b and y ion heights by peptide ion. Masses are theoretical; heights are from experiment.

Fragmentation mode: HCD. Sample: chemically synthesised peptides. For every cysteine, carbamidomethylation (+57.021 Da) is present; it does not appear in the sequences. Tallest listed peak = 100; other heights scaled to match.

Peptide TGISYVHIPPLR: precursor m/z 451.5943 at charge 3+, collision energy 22
159.076 : 19.7 b2
175.119 : 0.8 y1
241.658 : 6.7 y4²⁺
272.160 : 7.1 b3
298.200 : 1.1 y5²⁺
359.193 : 1.4 b4
366.729 : 9.2 y6²⁺
379.695 : 8.1 b7²⁺
385.256 : 1.5 y3
416.264 : 5.1 y7²⁺
436.237 : 4.8 b8²⁺
482.309 : 44.6 y4
497.795 : 9.5 y8²⁺
522.256 : 0.3 b5
541.311 : 100.0 y9²⁺
595.393 : 7.9 y5
597.853 : 58.3 y10²⁺
621.324 : 0.5 b6
626.364 : 63.4 y11²⁺
732.452 : 5.4 y6
758.383 : 6.0 b7
831.520 : 1.4 y7
871.467 : 1.4 b8
1081.615 : 0.4 y9

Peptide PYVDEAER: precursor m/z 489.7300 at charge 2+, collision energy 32
175.119 : 13.1 y1
261.123 : 41.8 b2
304.162 : 1.3 y2
359.672 : 0.1 y6²⁺
360.192 : 4.0 b3
375.199 : 11.2 y3
441.204 : 0.4 y7²⁺
475.219 : 3.0 b4
504.241 : 32.2 y4
604.261 : 0.7 b5
619.268 : 47.3 y5
675.298 : 0.3 b6
718.337 : 100.0 y6
804.341 : 0.1 b7
881.400 : 70.2 y7

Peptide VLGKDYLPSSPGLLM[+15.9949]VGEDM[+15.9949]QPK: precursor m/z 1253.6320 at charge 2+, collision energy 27
244.166 : 7.1 y2
398.276 : 5.1 b4
513.303 : 10.0 b5
519.260 : 15.0 y4
634.286 : 3.5 y5
676.366 : 16.7 b6
789.451 : 100.0 b7
820.351 : 12.2 y7
859.410 : 4.6 y16²⁺
886.503 : 3.9 b8
919.419 : 3.4 y8
973.535 : 5.5 b9
1060.567 : 23.1 b10
1066.454 : 5.2 y9
1132.053 : 3.6 b21²⁺
1179.538 : 6.5 y10
1204.098 : 3.5 y22²⁺
1327.726 : 6.3 b13
1440.810 : 4.9 b14
1446.697 : 25.4 y13
1533.729 : 7.1 y14
1620.761 : 3.9 y15
1717.813 : 78.2 y16
1830.898 : 5.3 y17
1988.005 : 5.3 b19

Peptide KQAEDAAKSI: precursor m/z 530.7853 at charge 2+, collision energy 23
132.102 : 4.2 y1
219.134 : 72.9 y2
257.161 : 6.9 b2
328.198 : 5.1 b3
347.229 : 20.5 y3
418.266 : 6.3 y4
421.722 : 36.5 b8²⁺
457.241 : 8.3 b4
465.238 : 97.0 b9²⁺
466.738 : 11.5 y9²⁺
489.303 : 23.8 y5
572.267 : 27.8 b5
604.330 : 10.3 y6
643.305 : 14.5 b6
714.342 : 100.0 b7
733.373 : 7.8 y7
804.410 : 41.5 y8
842.437 : 88.3 b8
932.468 : 50.3 y9

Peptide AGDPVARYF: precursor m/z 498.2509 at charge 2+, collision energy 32
129.066 : 20.3 b2
166.086 : 9.0 y1
244.093 : 23.0 b3
328.182 : 1.1 y5²⁺
329.150 : 2.7 y2
341.146 : 2.7 b4
376.708 : 88.3 y6²⁺
434.222 : 1.5 y7²⁺
440.214 : 2.5 b5
485.251 : 10.3 y3
556.288 : 79.7 y4
655.356 : 56.2 y5
667.352 : 3.6 b7
752.409 : 100.0 y6
830.416 : 1.2 b8
867.436 : 6.5 y7
924.457 : 6.5 y8

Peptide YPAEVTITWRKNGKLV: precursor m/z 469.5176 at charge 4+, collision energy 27
118.086 : 15.8 y1
231.170 : 6.6 y2
261.123 : 3.9 b2
367.889 : 9.6 y9³⁺
405.584 : 3.2 y10³⁺
407.767 : 2.4 y7²⁺
439.266 : 3.2 y11³⁺
461.203 : 10.8 b4
500.806 : 17.7 y8²⁺
551.330 : 100.0 y9²⁺
560.271 : 15.6 b5
571.333 : 46.2 y15³⁺
607.872 : 31.8 y10²⁺
658.396 : 16.7 y11²⁺
661.319 : 12.6 b6
707.930 : 12.4 y12²⁺
772.451 : 9.3 y13²⁺
807.970 : 8.4 y14²⁺

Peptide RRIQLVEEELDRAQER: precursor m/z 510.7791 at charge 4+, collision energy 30
157.108 : 3.6 b2²⁺
175.119 : 75.3 y1
252.132 : 1.7 y4²⁺
277.680 : 3.4 b4²⁺
304.162 : 5.6 y2
330.183 : 47.4 y5²⁺
334.222 : 2.5 b5²⁺
383.756 : 4.4 b6²⁺
387.696 : 2.4 y6²⁺
426.294 : 3.0 b3
432.220 : 7.6 y3
444.238 : 47.9 y7²⁺
448.277 : 15.9 b7²⁺
503.257 : 15.4 y4
508.760 : 31.0 y8²⁺
512.799 : 39.1 b8²⁺
513.286 : 33.6 b12³⁺
573.281 : 20.6 y9²⁺
577.320 : 62.6 b9²⁺
579.652 : 13.5 b14³⁺
622.666 : 100.0 b15³⁺
628.669 : 16.3 y15³⁺
633.862 : 10.9 b10²⁺
637.802 : 38.9 y10²⁺
687.336 : 15.5 y11²⁺
691.375 : 25.5 b11²⁺
743.878 : 6.5 y12²⁺

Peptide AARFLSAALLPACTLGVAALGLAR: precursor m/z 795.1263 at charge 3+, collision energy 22
175.119 : 14.6 y1
246.156 : 8.5 y2
359.240 : 10.3 y3
394.724 : 11.3 b8²⁺
416.262 : 48.7 y4
451.266 : 49.1 b9²⁺
507.808 : 37.3 b10²⁺
529.346 : 20.6 y5
556.335 : 7.4 b11²⁺
591.853 : 12.1 b12²⁺
600.383 : 31.0 y6
671.420 : 46.8 y7
671.869 : 6.2 b13²⁺
685.385 : 100.0 y14²⁺
722.392 : 19.6 b14²⁺
741.927 : 19.2 y15²⁺
770.488 : 16.3 y8
778.935 : 10.3 b15²⁺
788.441 : 74.9 b8
807.445 : 13.9 b16²⁺
827.510 : 81.5 y9
856.979 : 24.0 b17²⁺
892.498 : 9.7 b18²⁺
901.525 : 60.3 b9
928.017 : 22.2 b19²⁺
940.594 : 10.7 y10
984.559 : 9.8 b20²⁺
1014.609 : 90.7 b10
1041.641 : 9.9 y11
1201.672 : 8.5 y12
1369.762 : 49.5 y14

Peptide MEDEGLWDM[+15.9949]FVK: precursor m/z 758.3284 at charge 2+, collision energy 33
147.113 : 34.4 y1
246.181 : 20.2 y2
261.090 : 100.0 b2
376.117 : 75.1 b3
393.250 : 25.3 y3
421.199 : 1.5 y6²⁺
505.160 : 8.5 b4
540.285 : 38.4 y4
562.181 : 7.3 b5
655.312 : 52.5 y5
675.265 : 4.5 b6
841.391 : 93.6 y6
861.345 : 2.0 b7
954.475 : 20.8 y7
976.372 : 2.1 b8
1011.497 : 57.8 y8
1140.539 : 16.3 y9
1255.566 : 43.9 y10
1384.609 : 11.3 y11

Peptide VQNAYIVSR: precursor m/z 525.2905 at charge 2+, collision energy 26
175.119 : 1.2 y1
228.134 : 40.7 b2
262.151 : 5.5 y2
319.187 : 0.2 y5²⁺
342.177 : 7.8 b3
354.706 : 0.2 y6²⁺
361.219 : 9.6 y3
411.727 : 0.4 y7²⁺
413.214 : 6.7 b4
474.303 : 13.4 y4
475.756 : 9.9 y8²⁺
576.278 : 1.5 b5
637.367 : 25.6 y5
689.362 : 1.0 b6
708.404 : 17.8 y6
788.430 : 0.5 b7
822.447 : 100.0 y7
950.505 : 3.5 y8